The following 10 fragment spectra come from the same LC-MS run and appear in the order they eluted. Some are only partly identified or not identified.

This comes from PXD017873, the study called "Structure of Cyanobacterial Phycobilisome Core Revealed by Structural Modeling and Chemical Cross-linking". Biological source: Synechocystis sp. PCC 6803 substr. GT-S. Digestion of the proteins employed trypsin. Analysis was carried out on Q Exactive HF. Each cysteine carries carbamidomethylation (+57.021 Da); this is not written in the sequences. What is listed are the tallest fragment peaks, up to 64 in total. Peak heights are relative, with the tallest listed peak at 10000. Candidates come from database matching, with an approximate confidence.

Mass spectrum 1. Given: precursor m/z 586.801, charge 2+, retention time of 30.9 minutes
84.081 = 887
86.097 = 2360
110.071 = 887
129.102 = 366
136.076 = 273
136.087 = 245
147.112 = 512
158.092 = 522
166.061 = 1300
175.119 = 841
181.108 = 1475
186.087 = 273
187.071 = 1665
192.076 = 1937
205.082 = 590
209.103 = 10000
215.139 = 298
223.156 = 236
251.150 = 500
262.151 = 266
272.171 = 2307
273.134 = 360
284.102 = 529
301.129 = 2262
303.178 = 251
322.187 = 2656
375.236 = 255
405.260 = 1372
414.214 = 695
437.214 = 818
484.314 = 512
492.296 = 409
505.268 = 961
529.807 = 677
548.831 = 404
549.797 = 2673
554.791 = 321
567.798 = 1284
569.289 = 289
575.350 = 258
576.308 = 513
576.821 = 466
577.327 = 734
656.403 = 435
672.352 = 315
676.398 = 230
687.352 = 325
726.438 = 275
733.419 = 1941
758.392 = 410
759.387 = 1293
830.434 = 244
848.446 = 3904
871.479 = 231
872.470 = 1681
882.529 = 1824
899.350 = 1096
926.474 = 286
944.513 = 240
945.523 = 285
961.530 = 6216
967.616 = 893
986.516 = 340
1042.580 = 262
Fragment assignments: y(1) +K (147.112), y(6) (672.352), y(7) +S (759.387), y(8) +I (872.470), y(9)^2 +H (505.268), b(2) +YH (301.129), b(3) +I (414.214), y(1)-H2O (129.102), a(2) (273.134), immonium K-NH3 (84.081), immonium L/I (86.097), immonium H (110.071), immonium Y (136.076)
Call: YHISPEEAVK
Reliability: 99%
Elemental formula: C53H81N13O17
Bonds covered: 5 of 9
Source protein: Glutamate decarboxylase (gad, P73043)
Position in protein: 190-199
Organism: Synechocystis sp.

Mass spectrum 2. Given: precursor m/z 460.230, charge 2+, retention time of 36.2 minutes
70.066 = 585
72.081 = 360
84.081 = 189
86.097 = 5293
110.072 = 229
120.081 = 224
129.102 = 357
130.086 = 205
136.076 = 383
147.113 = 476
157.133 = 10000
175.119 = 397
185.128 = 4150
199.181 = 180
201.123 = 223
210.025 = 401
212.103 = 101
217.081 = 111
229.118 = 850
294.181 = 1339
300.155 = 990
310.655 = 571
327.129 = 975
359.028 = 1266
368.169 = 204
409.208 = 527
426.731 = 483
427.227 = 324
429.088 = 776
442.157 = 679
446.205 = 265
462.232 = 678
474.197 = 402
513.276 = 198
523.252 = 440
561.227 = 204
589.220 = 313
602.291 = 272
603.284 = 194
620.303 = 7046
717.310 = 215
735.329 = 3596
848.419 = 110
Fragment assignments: y(1) +K (147.113), y(2) +F (294.181), y(3) +D (409.208), y(4) +N (523.252), y(5) +P (620.303), y(5)^2 (310.655), y(6) +D (735.329), y(6)^2 (368.169), y(7) +L (848.419), b(2) +AL (185.128), b(3) +D (300.155), y(1)-H2O (129.102), y(1)-NH3 (130.086), y(5)-H2O (602.291), a(2) (157.133), LD-CO internal (201.123), PN internal (212.103), LD internal (229.118), DPN internal (327.129), DPND internal (442.157), PNDF internal (474.197), immonium P (70.066), immonium K-NH3 (84.081), immonium L/I (86.097), immonium F (120.081)
Call: ALDPNDFK
Reliability: 99%
Elemental formula: C41H62N10O14
Bonds covered: 7 of 7
Source protein: Soluble hydrogenase 42 kD subunit (sll1559, P74281)
Position in protein: 114-121
Organism: Synechocystis sp.

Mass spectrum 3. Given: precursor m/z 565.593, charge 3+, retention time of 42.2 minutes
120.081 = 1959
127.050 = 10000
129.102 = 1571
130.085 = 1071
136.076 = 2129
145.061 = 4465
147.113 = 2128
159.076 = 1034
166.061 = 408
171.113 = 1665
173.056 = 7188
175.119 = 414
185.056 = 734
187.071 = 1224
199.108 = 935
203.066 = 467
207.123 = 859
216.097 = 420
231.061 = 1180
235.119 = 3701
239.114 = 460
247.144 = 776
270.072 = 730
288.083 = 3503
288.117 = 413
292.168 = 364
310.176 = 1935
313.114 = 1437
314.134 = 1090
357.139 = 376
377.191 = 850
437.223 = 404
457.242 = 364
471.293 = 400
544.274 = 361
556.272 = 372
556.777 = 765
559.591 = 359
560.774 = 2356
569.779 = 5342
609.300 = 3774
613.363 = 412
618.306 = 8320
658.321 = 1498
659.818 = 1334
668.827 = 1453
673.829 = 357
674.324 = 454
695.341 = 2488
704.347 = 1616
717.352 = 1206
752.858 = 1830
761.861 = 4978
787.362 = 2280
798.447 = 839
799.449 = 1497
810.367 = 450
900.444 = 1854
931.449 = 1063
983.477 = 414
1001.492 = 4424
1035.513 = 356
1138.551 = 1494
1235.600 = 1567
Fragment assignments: y(1) +K (147.113), y(2) +Y (310.176), y(3) +F (457.242), y(4) +S (544.274), y(5) +N (658.321), y(6) +E (787.362), y(7) +I (900.444), y(8) +T (1001.492), y(9) +H (1138.551), y(9)^2 (569.779), y(10) +P (1235.600), y(10)^2 (618.306), y(11)^2 +T (668.827), y(12)^2 +A (704.347), y(13)^2 +D (761.861), b(2) +GD (173.056), b(3) +D (288.083), y(1)-H2O (129.102), y(1)-NH3 (130.085), y(2)-H2O (292.168), y(8)-H2O (983.477), y(9)-H2O^2 (560.774), y(10)-H2O^2 (609.300), y(11)-H2O^2 (659.818), y(12)-H2O^2 (695.341), y(13)-H2O^2 (752.858), y(14)-H2O^2 (810.367), b(3)-H2O (270.072), a(2) (145.061), p-H2O^3 (559.591), DA-CO internal (159.076), TP-CO internal (171.113), DA internal (187.071), TP internal (199.108), DD-CO internal (203.066), PH-CO internal (207.123), DD internal (231.061), PH internal (235.119), HT internal (239.114), DAT internal (288.117), immonium F (120.081), immonium Y (136.076)
Call: GDDATPHTIENSFYK
Reliability: 99%
Elemental formula: C74H107N19O27
Bonds covered: 13 of 14
Source protein: Slr1406 protein (slr1406, P73592)
Position in protein: 77-91
Organism: Synechocystis sp.

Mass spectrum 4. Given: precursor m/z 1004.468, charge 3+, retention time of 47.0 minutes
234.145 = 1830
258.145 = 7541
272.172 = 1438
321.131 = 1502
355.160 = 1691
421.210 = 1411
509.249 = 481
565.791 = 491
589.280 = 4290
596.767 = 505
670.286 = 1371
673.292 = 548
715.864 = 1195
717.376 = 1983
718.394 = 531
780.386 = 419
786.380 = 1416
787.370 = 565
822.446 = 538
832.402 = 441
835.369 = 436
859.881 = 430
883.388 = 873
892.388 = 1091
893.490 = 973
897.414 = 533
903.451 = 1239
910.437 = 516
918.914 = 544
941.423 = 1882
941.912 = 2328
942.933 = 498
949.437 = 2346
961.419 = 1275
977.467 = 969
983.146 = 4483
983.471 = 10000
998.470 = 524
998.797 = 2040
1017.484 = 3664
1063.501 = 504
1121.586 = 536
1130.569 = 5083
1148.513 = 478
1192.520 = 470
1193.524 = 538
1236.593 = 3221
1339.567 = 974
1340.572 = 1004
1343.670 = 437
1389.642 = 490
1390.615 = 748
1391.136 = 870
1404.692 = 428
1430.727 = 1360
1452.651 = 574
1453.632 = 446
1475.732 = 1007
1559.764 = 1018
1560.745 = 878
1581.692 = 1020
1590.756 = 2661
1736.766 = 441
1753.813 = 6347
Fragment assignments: y(2) +SK (234.145), y(5) +PEE (589.280), y(6) +K (717.376), y(7) +D (832.402), y(8) +A (903.451), y(9) +N (1017.484), y(9)^2 (509.249), y(10) +I (1130.569), y(10)^2 (565.791), y(12) +NV (1343.670), y(13) +S (1430.727), y(13)^2 (715.864), y(14) +E (1559.764), y(14)^2 (780.386), y(16)^2 +M[+15.9949]I (910.437), b(6) (673.292), b(7) +L (786.380), b(8) +Y (949.437), b(9) +N (1063.501), b(10) +E (1192.520), b(10)^2 (596.767), b(11) +M[+15.9949] (1339.567), b(11)^2 (670.286), b(12) +I (1452.651), b(13) +E (1581.692), b(16)^2 +SNV (941.423), b(24)^2 (1389.642), b(15)-NH3^2 (883.388), p-CH4SO^3 (983.146), p-H2O^3 (998.470), p-NH3^3 (998.797), p-CH4SO^3 13C (983.471), b(10) 13C (1193.524), b(11) 13C (1340.572)
Call: TREGNDLYNEM[+15.9949]IESNVINADKPEESK
Reliability: 99%
Elemental formula: C124H199N35O50S
Bonds covered: 16 of 25
Source protein: ATP synthase subunit beta (atpD, P26527)
Position in protein: 196-221
Organism: Synechocystis sp.

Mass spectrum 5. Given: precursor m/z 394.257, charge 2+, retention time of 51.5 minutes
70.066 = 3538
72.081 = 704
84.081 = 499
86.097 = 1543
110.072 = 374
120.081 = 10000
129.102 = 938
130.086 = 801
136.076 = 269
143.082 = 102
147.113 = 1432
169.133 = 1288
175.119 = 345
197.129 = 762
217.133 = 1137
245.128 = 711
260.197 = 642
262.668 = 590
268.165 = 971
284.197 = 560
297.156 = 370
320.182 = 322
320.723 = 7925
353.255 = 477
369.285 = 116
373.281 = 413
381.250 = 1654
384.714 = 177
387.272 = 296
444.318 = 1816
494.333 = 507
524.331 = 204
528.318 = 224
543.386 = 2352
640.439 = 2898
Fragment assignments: y(1) +K (147.113), y(2) +I (260.197), y(3) +L (373.281), y(4) +A (444.318), y(5) +V (543.386), y(6) +P (640.439), y(6)^2 (320.723), b(2) +FP (245.128), b(5) +VAL (528.318), y(1)-H2O (129.102), y(1)-NH3 (130.086), a(2) (217.133), PV-CO internal (169.133), PV internal (197.129), PVA internal (268.165), VAL internal (284.197), PVAL internal (381.250), PVALI internal (494.333), immonium P (70.066), immonium V (72.081), immonium K-NH3 (84.081), immonium L/I (86.097), immonium F (120.081)
Call: FPVALIK
Reliability: 99%
Elemental formula: C40H66N8O8
Bonds covered: 6 of 6
Source protein: Ribulose bisphosphate carboxylase large chain (cbbL, P54205)
Position in protein: 135-141
Organism: Synechocystis sp.

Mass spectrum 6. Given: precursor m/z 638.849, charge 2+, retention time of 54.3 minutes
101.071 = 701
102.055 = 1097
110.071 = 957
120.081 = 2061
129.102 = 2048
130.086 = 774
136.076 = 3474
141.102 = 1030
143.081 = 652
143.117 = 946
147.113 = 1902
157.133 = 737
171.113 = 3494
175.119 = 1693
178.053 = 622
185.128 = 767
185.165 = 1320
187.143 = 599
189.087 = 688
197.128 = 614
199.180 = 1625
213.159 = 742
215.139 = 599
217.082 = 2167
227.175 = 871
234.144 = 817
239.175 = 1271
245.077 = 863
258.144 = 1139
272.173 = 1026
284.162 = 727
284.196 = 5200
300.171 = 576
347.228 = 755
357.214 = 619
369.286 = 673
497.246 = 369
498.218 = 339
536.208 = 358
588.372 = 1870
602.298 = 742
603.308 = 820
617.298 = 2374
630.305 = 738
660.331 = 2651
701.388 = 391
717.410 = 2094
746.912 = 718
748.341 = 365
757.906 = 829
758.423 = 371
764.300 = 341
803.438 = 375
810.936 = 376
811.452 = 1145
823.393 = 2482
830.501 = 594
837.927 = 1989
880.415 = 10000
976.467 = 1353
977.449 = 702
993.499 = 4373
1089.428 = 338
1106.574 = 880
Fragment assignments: y(1) +K (147.113), y(7) (823.393), y(9) +GL (993.499), y(9)^2 (497.246), y(10) +I (1106.574), b(2) +GL (171.113), b(3) +I (284.196), y(1)-H2O (129.102), y(1)-NH3 (130.086), y(9)-NH3 (976.467), a(2) (143.117), immonium E (102.055), immonium F (120.081)
Call: GLIGLEAFMTPK
Reliability: 70%
Other contenders: GLILGEAFMTPK (prob. 15%); another sequence or form (prob. 15%)

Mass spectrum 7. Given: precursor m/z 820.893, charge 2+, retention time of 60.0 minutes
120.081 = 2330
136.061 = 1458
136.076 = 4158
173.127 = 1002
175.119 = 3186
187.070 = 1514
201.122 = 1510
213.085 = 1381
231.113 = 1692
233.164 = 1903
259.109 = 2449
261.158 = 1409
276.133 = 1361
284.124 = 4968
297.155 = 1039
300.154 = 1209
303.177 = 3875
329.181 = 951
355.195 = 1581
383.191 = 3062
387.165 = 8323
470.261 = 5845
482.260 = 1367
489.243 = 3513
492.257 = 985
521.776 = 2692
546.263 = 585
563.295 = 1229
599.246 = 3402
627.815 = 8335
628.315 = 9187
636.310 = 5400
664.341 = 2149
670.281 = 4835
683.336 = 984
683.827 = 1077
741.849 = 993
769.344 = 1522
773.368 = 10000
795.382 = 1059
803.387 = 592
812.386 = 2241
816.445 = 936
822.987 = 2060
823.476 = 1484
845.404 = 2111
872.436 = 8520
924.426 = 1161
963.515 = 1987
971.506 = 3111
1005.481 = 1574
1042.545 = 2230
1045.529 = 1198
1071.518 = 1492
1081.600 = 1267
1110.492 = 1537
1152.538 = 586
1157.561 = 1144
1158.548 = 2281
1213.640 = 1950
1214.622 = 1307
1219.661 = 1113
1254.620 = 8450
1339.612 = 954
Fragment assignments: y(1) +R (175.119), y(2) +Q (303.177), y(4) +GE (489.243), y(5) +F (636.310), y(6) +H (773.368), y(7) +V (872.436), y(8) +V (971.506), y(9) +A (1042.545), y(9)^2 (521.776), y(10) +D (1157.561), y(11) +P (1254.620), y(11)^2 (627.815), b(2) +[-17.0265]-QF (259.109), b(3) +Q (387.165), b(5) +PD (599.246), b(6) +A (670.281), b(7) +V (769.344), b(9) +VH (1005.481), b(10) +F (1152.538), y(12)-NH3^2 (683.336), a(2) (231.113), p-NH3^2 (812.386), DA internal (187.070), PD internal (213.085), FQ internal (276.133), PDA internal (284.124), PDAV internal (383.191), PDAVV internal (482.260), immonium F (120.081), y(11)^2 13C (628.315)
Call: [-17.0265]-QFQPDAVVHFGEQR
Reliability: 99%
Elemental formula: C74H105N21O22
Bonds covered: 11 of 13
Source protein: Sulfolipid biosynthesis protein SqdB (sqdB, P73128)
Position in protein: 87-100
Organism: Synechocystis sp.

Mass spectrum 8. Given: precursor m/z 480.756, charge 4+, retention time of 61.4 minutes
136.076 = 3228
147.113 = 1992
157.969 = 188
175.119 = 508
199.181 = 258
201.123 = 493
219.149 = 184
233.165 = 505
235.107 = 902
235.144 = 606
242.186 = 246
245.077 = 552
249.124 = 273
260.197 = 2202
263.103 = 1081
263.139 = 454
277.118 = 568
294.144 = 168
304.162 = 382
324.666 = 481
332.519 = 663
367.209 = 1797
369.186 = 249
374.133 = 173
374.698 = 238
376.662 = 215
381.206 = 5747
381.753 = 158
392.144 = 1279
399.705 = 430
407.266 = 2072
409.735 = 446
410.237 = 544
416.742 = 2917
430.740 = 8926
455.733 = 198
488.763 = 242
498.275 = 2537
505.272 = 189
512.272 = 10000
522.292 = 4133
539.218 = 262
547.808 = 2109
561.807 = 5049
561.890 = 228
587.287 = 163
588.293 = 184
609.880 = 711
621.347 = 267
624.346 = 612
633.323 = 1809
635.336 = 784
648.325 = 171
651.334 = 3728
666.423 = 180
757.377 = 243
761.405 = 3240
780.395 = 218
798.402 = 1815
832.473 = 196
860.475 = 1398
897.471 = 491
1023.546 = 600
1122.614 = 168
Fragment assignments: y(1) +K (147.113), y(2) +L (260.197), y(3) +F (407.266), y(4) +D (522.292), y(5) +E (651.334), y(6) +F (798.402), y(6)^2 (399.705), y(7) +V (897.471), b(5) (624.346), b(6) +H (761.405), b(6)^2 (381.206), b(7) +V (860.475), b(7)^2 (430.740), b(8) +Y (1023.546), b(8)^2 (512.272), b(9) +V (1122.614), b(9)^2 (561.807), b(10)^2 +F (635.336), b(12)^2 +ED (757.377), y(2)-H2O (242.186), y(5)-H2O (633.323), y(6)-H2O (780.395), b(5)-NH3^2 (304.162), DF-CO internal (235.107), VY-CO internal (235.144), ED internal (245.077), FE-CO internal (249.124), DF internal (263.103), VY internal (263.139), FE internal (277.118), FED-H2O internal (374.133), FED internal (392.144), immonium Y (136.076)
Call: LQRPEHVYVFEDFLK
Reliability: 99%
Elemental formula: C91H134N22O24
Bonds covered: 10 of 14
Source protein: Sll1306 protein (sll1306, P73597)
Position in protein: 274-288
Organism: Synechocystis sp.

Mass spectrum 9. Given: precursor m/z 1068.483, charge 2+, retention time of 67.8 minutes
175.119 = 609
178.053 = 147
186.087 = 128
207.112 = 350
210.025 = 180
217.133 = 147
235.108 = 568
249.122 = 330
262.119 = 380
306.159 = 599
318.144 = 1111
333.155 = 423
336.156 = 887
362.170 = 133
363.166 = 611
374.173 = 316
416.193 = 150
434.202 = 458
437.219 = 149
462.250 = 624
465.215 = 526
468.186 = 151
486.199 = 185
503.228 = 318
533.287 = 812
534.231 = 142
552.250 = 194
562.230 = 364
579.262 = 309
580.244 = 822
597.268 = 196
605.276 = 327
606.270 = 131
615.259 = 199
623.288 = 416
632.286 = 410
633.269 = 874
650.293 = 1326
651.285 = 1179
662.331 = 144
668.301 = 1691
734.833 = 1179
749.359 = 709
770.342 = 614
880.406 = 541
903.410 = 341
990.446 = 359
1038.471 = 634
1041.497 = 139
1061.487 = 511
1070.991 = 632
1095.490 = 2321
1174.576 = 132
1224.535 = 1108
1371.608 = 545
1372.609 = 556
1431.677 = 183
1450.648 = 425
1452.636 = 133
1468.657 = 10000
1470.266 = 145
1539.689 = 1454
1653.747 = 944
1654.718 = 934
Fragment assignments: y(1) +R (175.119), y(2) +M (306.159), y(4) +GV (462.250), y(5) +A (533.287), y(6) +E (662.331), y(7) +S (749.359), y(8) +M (880.406), y(10) +GT (1038.471), y(11) +G (1095.490), y(12) +E (1224.535), y(13) +F (1371.608), y(14) +P (1468.657), y(14)^2 (734.833), y(15) +A (1539.689), y(15)^2 (770.342), y(16) +N (1653.747), b(2) +SF (235.108), b(3) +T (336.156), b(5) +FN (597.268), b(6) +A (668.301), y(14)-H2O (1450.648), b(3)-H2O (318.144), b(4)-H2O (465.215), b(5)-H2O (579.262), b(5)-NH3 (580.244), b(6)-H2O (650.293), b(6)-NH3 (651.285), a(2) (207.112), NA internal (186.087), FT internal (249.122), FN internal (262.119), FNA internal (333.155), TFN internal (363.166), PFE internal (374.173), TFNA internal (434.202), y(13) 13C (1372.609)
Call: SFTFNAPFEGGTMSEAGVMR
Reliability: 99%
Elemental formula: C93H138N24O30S2
Bonds covered: 16 of 19
Source protein: Slr7012 protein (slr7012, Q6ZEI6)
Position in protein: 144-163
Organism: Synechocystis sp.

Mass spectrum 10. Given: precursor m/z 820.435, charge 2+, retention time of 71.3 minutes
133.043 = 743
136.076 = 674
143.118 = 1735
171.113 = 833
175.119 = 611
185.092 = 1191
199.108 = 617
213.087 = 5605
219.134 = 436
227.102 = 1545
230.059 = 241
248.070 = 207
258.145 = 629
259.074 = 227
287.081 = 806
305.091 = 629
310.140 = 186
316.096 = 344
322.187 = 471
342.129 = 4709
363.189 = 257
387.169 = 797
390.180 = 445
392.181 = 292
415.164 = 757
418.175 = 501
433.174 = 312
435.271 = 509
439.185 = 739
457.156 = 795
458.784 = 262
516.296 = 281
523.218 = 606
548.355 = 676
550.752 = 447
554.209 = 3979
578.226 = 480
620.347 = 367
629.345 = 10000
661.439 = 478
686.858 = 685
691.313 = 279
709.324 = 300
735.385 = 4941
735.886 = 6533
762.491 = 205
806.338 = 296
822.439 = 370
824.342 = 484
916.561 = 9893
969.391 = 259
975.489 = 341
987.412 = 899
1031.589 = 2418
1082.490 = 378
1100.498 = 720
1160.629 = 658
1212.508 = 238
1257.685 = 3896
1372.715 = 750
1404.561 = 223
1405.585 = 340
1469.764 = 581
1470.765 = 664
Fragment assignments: y(1) +R (175.119), y(2) +F (322.187), y(3) +L (435.271), y(4) +L (548.355), y(5) +I (661.439), y(6) +T (762.491), y(8) +PG (916.561), y(8)^2 (458.784), y(9) +D (1031.589), y(9)^2 (516.296), y(10) +E (1160.629), y(11) +P (1257.685), y(11)^2 (629.345), y(12) +D (1372.715), y(12)^2 (686.858), y(13) +P (1469.764), y(13)^2 (735.385), b(2) +GI (171.113), a(2) (143.118), PD-CO internal (185.092), PE-CO internal (199.108), PD internal (213.087), PE internal (227.102), PDP internal (310.140), DPE internal (342.129), PDPE internal (439.185), DPED internal (457.156), PDPED internal (554.209), y(13)^2 13C (735.886), y(13) 13C (1470.765)
Call: GIPDPEDPGTILLFR
Reliability: 99%
Elemental formula: C75H118N18O23
Bonds covered: 12 of 14
Source protein: Probable branched-chain-amino-acid aminotransferase (ilvE, P54691)
Position in protein: 41-55
Organism: Synechocystis sp.